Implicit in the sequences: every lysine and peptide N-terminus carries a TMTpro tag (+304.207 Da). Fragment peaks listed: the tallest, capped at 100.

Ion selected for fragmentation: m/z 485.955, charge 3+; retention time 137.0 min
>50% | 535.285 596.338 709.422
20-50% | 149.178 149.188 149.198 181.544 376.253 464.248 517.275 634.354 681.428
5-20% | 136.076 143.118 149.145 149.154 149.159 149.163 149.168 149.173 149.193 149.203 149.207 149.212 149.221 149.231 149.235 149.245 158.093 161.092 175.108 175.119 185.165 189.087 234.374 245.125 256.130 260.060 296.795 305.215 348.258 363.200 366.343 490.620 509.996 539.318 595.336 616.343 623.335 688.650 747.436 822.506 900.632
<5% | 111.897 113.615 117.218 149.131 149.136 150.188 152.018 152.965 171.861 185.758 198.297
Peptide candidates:
- AYGLLVATTSR, 0.99
Formula: C59[13C]7H111N15[15N]2O19 | Calculated monoisotopic mass: 1454.8418 Da | Explained intensity: 58% | Bonds covered: 9 of 10 | Neutral mass: 1454.843 Da
Peak labels:
  596.338 b3+
  709.422 b4+
  535.285 y5+
  634.354 y6+
  681.428 a4+
  464.248 y4+
  376.253 b1+
  517.275 y5-H2O+
  175.119 y1+
  822.506 b5+
  539.318 b2+
  245.125 y2-NH3+
  363.200 y3+
  158.093 y1-NH3+
  747.436 y7+
  616.343 y6-H2O+
  305.215 cleaved tag
  348.258 a1+
  189.087 int(TS)
  161.092 int(TS-CO)
  136.076 immonium Y

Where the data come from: Sample origin: Mus musculus. Sample details: strain: Ts65Dn x B6C3F1 offspring; material: cerebral cortex synaptic fraction; extract: Triton-insoluble synaptic fraction. Protease: trypsin. Source instrument: Orbitrap Fusion.